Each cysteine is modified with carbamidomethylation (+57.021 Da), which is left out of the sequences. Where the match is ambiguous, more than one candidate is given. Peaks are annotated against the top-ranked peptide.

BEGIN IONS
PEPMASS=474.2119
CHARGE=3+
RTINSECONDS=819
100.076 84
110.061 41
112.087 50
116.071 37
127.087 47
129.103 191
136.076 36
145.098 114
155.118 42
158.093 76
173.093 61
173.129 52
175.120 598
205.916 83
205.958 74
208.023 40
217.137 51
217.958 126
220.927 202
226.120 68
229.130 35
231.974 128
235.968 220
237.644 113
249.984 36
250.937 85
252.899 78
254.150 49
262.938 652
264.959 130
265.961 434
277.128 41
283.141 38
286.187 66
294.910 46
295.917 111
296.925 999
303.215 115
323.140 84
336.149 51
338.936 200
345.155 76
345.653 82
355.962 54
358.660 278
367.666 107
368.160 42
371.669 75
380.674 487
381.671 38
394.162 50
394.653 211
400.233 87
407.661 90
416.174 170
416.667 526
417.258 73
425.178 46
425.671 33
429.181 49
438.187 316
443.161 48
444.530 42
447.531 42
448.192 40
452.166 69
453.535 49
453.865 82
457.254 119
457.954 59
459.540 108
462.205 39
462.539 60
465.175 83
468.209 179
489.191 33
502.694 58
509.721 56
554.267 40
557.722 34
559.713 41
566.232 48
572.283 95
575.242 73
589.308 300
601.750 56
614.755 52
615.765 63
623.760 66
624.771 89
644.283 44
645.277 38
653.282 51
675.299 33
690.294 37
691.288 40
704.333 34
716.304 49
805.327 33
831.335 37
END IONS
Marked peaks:
imm. R-17 112.087
imm. Y 136.076
a2 145.098
y1-17 158.093
b2 173.093
y1 175.120
y4-17^2+ 229.130
y4^2+ 237.644
b3-18 254.150
y2-17 286.187
y2 303.215
y3-17 400.233
y3 417.258
y4-17 457.254
parent-18^3+ 468.209
y8^2+ 509.721
y9-18^2+ 566.232
y5-17 572.283
y9^2+ 575.242
y5 589.308
b11-18^2+ 614.755
y10-18^2+ 615.765
b11^2+ 623.760
y10^2+ 624.771
y11^2+ 675.299
Top candidate: ATVMLYDDGNKR with a calcium ion in place of two protons (+37.947 Da) (unlocalised)
Match confidence: highly likely, 90%
Source protein: Vasodilator-stimulated phosphoprotein (VASP, P50552)

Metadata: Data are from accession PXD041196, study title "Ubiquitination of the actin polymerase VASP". The sample was sourced from Homo sapiens. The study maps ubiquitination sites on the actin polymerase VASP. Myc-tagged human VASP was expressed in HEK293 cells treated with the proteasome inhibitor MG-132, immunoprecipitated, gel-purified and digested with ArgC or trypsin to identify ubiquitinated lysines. Sample details: strain: HEK293; material: immunoprecipitated Myc-VASP gel band; genotype: overexpression of Myc-tagged human VASP; treatment: MG-132; dose: 10 µM; time: 1 h; extract: Myc immunoprecipitation. Protein digestion was performed with trypsin. How were the spectra acquired? On Q Exactive HF, using HCD.